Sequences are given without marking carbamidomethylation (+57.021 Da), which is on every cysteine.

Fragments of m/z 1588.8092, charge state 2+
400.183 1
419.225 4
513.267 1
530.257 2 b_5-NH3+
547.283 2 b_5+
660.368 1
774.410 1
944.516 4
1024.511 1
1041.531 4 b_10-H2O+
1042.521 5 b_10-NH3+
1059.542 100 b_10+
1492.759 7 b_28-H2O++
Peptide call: NIVYGGERLGIYFLETGAGTRGSNVVYDR
Confidence: 60%
Alternatives: none found

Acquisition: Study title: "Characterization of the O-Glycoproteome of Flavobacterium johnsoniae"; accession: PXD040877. The sample was taken from Flavobacterium johnsoniae UW101. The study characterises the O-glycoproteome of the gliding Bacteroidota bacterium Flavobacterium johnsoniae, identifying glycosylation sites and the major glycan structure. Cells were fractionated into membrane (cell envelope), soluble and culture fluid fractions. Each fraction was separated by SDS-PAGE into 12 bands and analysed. Conditions of this sample: strain: UW101; extract: SDS-PAGE gel bands, trypsin digest. The protease here was trypsin. Instrument: Orbitrap Fusion Lumos.